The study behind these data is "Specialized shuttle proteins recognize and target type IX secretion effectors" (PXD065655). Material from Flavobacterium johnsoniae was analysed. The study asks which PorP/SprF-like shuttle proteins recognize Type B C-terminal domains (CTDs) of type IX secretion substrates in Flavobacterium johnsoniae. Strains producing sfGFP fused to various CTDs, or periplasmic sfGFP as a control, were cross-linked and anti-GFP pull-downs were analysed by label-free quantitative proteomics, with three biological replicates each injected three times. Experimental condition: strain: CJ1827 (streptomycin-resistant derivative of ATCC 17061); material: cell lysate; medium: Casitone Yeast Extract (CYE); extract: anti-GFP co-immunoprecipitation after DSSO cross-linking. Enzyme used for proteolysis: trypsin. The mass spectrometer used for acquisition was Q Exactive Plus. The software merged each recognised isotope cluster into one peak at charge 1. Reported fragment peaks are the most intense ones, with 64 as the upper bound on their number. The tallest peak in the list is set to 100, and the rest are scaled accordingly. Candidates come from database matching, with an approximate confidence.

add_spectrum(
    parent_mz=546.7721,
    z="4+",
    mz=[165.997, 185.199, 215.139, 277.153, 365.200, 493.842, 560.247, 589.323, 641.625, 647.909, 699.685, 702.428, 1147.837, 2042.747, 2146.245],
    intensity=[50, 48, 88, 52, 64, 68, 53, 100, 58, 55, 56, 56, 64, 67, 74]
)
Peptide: TLELHNIDVDTAESGEEALK [tentative]
Neutral mass: 2183.059 Da
Explained peaks: b2 at 215.14; y5 at 589.32